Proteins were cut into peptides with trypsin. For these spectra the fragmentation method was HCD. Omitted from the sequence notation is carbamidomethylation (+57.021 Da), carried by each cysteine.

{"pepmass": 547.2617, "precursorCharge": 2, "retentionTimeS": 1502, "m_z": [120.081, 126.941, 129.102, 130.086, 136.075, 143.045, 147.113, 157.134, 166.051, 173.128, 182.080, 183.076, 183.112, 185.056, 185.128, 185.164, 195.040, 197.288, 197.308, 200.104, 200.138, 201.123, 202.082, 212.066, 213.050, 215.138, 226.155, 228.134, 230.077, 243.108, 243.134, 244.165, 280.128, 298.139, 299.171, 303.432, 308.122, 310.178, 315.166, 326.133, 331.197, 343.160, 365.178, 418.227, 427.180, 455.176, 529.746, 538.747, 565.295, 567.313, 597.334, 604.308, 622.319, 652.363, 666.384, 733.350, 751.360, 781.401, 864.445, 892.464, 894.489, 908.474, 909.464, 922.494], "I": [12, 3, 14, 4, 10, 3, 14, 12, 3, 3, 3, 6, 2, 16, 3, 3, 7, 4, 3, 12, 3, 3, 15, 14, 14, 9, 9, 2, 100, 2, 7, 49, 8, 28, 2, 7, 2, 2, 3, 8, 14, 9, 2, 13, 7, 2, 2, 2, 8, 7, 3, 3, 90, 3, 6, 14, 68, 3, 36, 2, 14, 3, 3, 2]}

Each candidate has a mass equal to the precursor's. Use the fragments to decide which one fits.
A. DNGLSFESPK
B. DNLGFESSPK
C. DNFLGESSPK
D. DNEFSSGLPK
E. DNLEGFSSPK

E (DNLEGFSSPK).

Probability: 0.99
Ions assigned: 147.113: y1+, 244.165: y2+, 331.197: y3+, 418.227: y4+, 565.295: y5+, 622.319: y6+, 751.360: y7+, 864.445: y8+, 230.077: b2+, 343.160: b3+, 129.102: y1-H2O+, 130.086: y1-NH3+, 226.155: y2-H2O+, 604.308: y6-H2O+, 733.350: y7-H2O+, 212.066: b2-H2O+, 213.050: b2-NH3+, 326.133: b3-NH3+, 455.176: b4-NH3+, 202.082: a2+, 315.166: a3+, 538.747: prec-NH3++, 200.138: int. NL-CO, 215.138: int. LE-CO, 228.134: int. NL, 243.134: int. LE, 120.081: imm. F